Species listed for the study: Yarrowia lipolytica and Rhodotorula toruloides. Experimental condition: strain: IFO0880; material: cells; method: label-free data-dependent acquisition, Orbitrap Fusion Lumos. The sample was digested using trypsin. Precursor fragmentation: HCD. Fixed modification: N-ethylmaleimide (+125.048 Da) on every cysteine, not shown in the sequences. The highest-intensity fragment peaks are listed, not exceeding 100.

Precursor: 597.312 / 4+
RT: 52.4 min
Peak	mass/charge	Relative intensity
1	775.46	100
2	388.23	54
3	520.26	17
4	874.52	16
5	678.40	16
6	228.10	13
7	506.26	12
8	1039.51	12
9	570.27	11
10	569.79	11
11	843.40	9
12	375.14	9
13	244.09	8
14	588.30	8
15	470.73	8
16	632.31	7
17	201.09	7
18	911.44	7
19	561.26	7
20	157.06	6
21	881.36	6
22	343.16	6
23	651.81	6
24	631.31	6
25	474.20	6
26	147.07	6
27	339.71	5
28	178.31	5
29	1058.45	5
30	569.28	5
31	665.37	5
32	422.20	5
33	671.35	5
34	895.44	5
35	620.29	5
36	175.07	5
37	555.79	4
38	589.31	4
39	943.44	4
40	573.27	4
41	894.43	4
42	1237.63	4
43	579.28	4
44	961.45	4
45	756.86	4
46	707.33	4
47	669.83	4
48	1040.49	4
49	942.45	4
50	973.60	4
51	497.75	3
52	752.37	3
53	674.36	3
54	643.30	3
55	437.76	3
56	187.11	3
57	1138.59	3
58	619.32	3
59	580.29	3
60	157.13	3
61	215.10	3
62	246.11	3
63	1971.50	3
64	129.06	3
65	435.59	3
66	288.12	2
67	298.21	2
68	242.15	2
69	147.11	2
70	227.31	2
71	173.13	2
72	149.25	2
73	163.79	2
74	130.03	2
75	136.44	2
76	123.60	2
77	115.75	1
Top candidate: SSAEPTRNPVMDQVVPPGHLVR (confidence 99%)
Modifications: none
Chemical formula: C102H168N32O32S
Bonds covered: 11 of 21
Protein: RHTO0S08e03642g1_1 (RHTO0S_08e03642g, A0A061B9M7)
Protein positions: 136-157
Organism: Rhodotorula toruloides
Neutral mass: 2385.219 Da
Marked peaks: 775.46 (y(7)), 388.23 (y(7)++), 520.26 (b(10)++), 874.52 (y(8)), 678.40 (y(6)), 228.10 (b(3)-H2O), 1039.51 (b(10)), 843.40 (b(8)), 244.09 (internal DQ), 470.73 (b(9)++), 201.09 (internal AE), 157.06 (b(2)-H2O), 343.16 (internal DQV), 474.20 (internal VMDQ), 147.07 (a(2)), 339.71 (y(6)++), 665.37 (y(12)-H2O++), 422.20 (b(8)++), 671.35 (y(18)+++), 175.07 (b(2)), 894.43 (b(17)-H2O++), 756.86 (b(14)++), 707.33 (b(13)++), 973.60 (y(9)), 674.36 (y(12)++), 643.30 (b(12)++), 437.76 (y(8)++), 246.11 (b(3)), 288.12 (internal SAE)